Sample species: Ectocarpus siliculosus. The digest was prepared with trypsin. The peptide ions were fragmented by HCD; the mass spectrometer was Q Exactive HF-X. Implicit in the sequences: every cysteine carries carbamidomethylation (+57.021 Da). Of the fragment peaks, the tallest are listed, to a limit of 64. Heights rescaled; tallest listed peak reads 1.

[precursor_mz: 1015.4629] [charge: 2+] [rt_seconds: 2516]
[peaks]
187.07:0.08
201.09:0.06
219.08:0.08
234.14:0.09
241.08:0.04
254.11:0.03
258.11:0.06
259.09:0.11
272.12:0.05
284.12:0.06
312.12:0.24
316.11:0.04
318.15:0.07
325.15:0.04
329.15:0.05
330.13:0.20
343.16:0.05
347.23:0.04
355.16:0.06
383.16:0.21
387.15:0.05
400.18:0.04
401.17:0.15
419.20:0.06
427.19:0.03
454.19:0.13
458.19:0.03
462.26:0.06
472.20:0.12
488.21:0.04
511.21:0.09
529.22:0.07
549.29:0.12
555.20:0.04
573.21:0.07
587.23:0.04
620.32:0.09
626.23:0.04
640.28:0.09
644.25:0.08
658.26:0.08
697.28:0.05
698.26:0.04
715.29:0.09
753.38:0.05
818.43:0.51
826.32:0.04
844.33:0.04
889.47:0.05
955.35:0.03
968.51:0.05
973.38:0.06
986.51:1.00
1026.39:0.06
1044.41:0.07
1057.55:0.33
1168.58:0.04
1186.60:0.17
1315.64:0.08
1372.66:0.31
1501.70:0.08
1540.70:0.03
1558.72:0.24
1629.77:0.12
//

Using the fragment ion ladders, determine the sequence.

The precursor m/z of 1015.4629 at charge 2+ translates to a neutral mass of 2028.911 Da.

y-ion series, C-terminus onward, starting at 19.018 (water plus a proton):
y2 234.14: +215.12 = a gap that fits K + S (order open)
y3 347.23: +113.09 = L/I
y4 462.26: +115.03 = D
y5 549.29: +87.03 = S
y6 620.32: +71.03 = A
y8 818.43: +198.11 = a gap that fits P + T (order open)
y9 889.47: +71.04 = A
y10 986.51: +97.04 = P
y11 1057.55: +71.04 = A
y12 1186.60: +129.05 = E
y13 1315.64: +129.04 = E
y14 1372.66: +57.02 = G
y15 1501.70: +129.04 = E
y16 1558.72: +57.02 = G
y17 1629.77: +71.05 = A
What remains between the final y ion and the whole peptide (MH+)? 400.15 = an unassigned stretch

b ladder, starting at 1.007 for a proton, read from the N-terminus:
b2 259.09: +258.08 = perhaps E + E
b3 330.13: +71.04 = A
b4 401.17: +71.04 = A
b5 472.20: +71.03 = A
b6 529.22: +57.02 = G
b7 658.26: +129.04 = E
b8 715.29: +57.03 = G
b9 844.33: +129.04 = E
b10 973.38: +129.05 = E
b11 1044.41: +71.03 = A

The steps fix (258.08 Da)AAAGEGEEAPA(198.11 Da)ASDL(215.12 Da), where a mass stands for residues that they leave open. Mass does not tell L from I, so L stands for either.

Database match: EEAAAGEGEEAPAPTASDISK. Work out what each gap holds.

Gap 258.08 -> EE (258.085)
Gap 198.11 -> PT (198.100)
Gap 215.12 -> SK (215.127)
Calculated mass 2028.912 Da; observed 2028.911 Da.

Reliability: almost certain
Interpreted peaks: y10 = 986.51, y8 = 818.43, y11 = 1057.55, y14 = 1372.66, y16 = 1558.72, b3-18 = 312.12, b4-18 = 383.16, b3 = 330.13, y12 = 1186.60, b4 = 401.17, b5-18 = 454.19, b5 = 472.20, y17 = 1629.77, y5 = 549.29, b2 = 259.09, y6 = 620.32, y2 = 234.14, b8 = 715.29, b6-18 = 511.21, y15 = 1501.70, internal-GE = 187.07, b7 = 658.26, y13 = 1315.64, b11 = 1044.41, b6 = 529.22, b10 = 973.38, internal-AGE = 258.11, internal-EA = 201.09, y4 = 462.26, b11-18 = 1026.39, y9 = 889.47, internal-GEEA = 387.15, y10-18 = 968.51, internal-EAA = 272.12, internal-EAAA = 343.16, b8-18 = 697.28, internal-AAGE = 329.15, b9 = 844.33, y12-18 = 1168.58, internal-EGE = 316.11, b2-18 = 241.08, y3 = 347.23, b9-18 = 826.32, b10-18 = 955.35, y16-18 = 1540.70, internal-EAA-18 = 254.11